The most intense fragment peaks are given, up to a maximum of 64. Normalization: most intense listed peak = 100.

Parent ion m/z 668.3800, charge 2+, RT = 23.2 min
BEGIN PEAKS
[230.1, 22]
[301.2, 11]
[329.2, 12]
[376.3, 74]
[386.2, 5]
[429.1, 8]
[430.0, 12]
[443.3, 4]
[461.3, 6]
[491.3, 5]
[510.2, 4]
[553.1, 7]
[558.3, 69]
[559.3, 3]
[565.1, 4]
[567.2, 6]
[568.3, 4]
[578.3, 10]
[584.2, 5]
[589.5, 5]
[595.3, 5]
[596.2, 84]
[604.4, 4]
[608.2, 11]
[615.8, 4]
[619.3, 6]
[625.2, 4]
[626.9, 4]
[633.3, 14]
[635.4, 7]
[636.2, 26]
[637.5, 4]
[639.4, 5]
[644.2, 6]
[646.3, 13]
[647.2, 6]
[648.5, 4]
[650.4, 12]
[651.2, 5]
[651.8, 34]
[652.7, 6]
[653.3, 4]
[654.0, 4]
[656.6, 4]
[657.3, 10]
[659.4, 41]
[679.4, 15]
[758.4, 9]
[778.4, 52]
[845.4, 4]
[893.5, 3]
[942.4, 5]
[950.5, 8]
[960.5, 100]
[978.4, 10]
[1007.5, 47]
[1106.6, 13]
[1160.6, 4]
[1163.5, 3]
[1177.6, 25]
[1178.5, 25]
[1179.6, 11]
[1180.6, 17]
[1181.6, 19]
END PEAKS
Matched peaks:
mz,ion
301.2,a1
329.2,b1
376.3,y1
386.2,b2
443.3,b3
491.3,y2
558.3,b4
559.3,b4 isotope
578.3,y3
639.4,b5-H2O
657.3,b5
659.4,parent-H2O++
679.4,y4
758.4,b6
778.4,y5
845.4,b7
893.5,y6
942.4,b8-H2O
950.5,y7
960.5,b8
1007.5,y8
Candidates: {"[TMT6plex]-VGGDVTSDK[TMT6plex]": 0.99}
PTMs: a TMT 6/10/11-plex tag on the N-terminus and a TMT 6/10/11-plex tag on K9
Backbone bonds with an ion: 8 of 8
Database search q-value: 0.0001
From protein: Leucine--tRNA ligase, mitochondrial (LARS2, Q15031)
Protein positions: 435-443

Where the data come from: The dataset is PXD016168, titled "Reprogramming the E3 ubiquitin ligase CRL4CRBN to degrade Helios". Biological source: Homo sapiens. Sample conditions: run type: fraction series; strain: Jurkat; material: cells; health: T-cell acute lymphoblastic leukemia cell line; time: 4 hours; tmt channels: vehicle (DMSO) x3, ALV1 1 µM, ALV2 1 µM; fraction: 3. The enzyme used for digestion was trypsin. These are CID spectra acquired on Orbitrap Fusion Lumos. Fragment masses are of low resolution, good to about 0.5 m/z.